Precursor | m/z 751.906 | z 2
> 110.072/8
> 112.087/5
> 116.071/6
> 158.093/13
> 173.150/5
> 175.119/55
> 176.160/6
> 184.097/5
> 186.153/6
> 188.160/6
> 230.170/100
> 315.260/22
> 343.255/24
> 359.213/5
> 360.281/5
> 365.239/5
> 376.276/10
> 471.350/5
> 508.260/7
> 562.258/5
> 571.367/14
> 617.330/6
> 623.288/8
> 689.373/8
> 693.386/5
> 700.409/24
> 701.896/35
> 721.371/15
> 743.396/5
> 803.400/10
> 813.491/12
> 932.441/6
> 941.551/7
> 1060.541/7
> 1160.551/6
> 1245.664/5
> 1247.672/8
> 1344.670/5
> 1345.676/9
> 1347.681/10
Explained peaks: [(175.119, "y1"), (562.258, "y5"), (803.400, "y7"), (932.441, "y8"), (1160.551, "y9"), (343.255, "b1"), (571.367, "b2"), (700.409, "b3"), (813.491, "b4"), (941.551, "b5"), (158.093, "y1-NH3"), (315.260, "a1"), (743.396, "precursor-NH3(2+)"), (112.087, "immonium R-NH3"), (230.170, "intact tag")]
ID: [TMT6plex]-IK[Succinyl]EIQNTGDR (90%)
Monoisotopic mass: 1501.7939 Da
Share of listed intensity explained: 61%
Backbone bonds with an ion: 6 of 9
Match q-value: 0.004
Organism: Mus musculus
Order not fixed by the main ion series: N6-D9

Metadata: The sample comes from Mus musculus. Sample details: strain: C57BL/6 background; material: tibialis anterior muscle; health: mixed: healthy and Duchenne muscular dystrophy models; time: 80 weeks of age; multiplexed genotypes: wild type, mdx, mdx52 (3 mice each); fraction: IEF fraction 24. Proteins were subjected to digestion with trypsin. The mass spectrometer used was Q Exactive, with HCD as the fragmentation method.